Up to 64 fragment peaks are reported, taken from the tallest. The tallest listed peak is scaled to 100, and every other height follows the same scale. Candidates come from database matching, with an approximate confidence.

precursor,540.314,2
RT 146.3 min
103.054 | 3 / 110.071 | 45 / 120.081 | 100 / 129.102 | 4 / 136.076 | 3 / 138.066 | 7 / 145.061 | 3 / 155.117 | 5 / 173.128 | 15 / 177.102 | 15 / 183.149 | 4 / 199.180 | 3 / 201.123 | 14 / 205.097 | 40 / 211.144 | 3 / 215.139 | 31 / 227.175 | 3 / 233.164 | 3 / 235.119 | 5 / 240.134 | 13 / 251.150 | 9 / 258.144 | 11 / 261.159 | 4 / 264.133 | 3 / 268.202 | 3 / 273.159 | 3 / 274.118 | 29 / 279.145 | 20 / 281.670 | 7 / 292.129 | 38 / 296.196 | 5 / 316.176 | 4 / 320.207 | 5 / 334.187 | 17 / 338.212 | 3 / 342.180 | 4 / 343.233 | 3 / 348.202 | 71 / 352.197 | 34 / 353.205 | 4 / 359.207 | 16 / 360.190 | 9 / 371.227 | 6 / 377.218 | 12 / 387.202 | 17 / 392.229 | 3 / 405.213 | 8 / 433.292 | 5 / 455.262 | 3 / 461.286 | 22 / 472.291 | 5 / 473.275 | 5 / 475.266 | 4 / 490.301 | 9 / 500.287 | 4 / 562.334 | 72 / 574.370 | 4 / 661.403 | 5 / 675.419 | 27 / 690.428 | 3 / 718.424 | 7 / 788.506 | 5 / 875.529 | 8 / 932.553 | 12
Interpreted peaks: 120.081 (imm(F)) | 562.334 (y5) | 348.202 (int(PIH)) | 110.071 (imm(H)) | 205.097 (b2) | 292.129 (b3) | 352.197 (y3) | 215.139 (y2) | 274.118 (b3-H2O) | 675.419 (y6) | 461.286 (int(LPIH)) | 387.202 (b4-H2O) | 334.187 (y3-H2O) | 177.102 (a2) | 173.128 (int(SL-CO)) | 201.123 (int(SL)) | 240.134 (int(GSL-H2O)) | 932.553 (y9) | 377.218 (a4) | 258.144 (int(GSL)) | 251.150 (int(IH)) | 405.213 (b4) | 875.529 (y8) | 281.670 (y5^2+) | 371.227 (int(GSLL)) | 235.119 (int(HP)) | 788.506 (y7) | 183.149 (int(LP-CO)) | 500.287 (b5-H2O) | 264.133 (a3) | 211.144 (int(LP)) | 145.061 (int(GS)) | 199.180 (int(LL-CO)) | 227.175 (int(LL)) | 338.212 (y6^2+)
First choice: FGSLLPIHPV [0.99]
Monoisotopic mass: 1078.6175 Da | Share of listed intensity explained: 82% | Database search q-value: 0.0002 | Source protein: Serine/threonine-protein phosphatase 2A activator (PTPA, Q15257) | Residues: 346-355 | Neutral mass: 1078.613 Da | Peptide ends: one end was not made by the enzyme | Residues whose order the peaks leave open: P6-I7, P9-V10

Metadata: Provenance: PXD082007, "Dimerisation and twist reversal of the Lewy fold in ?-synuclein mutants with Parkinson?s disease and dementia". Taxon: Homo sapiens. Sample details: material: brain; extract: sarkosyl-insoluble fraction; method: label-free LC-MS/MS, Q Exactive Plus. Digestion protease: trypsin. Method used for fragmentation: HCD.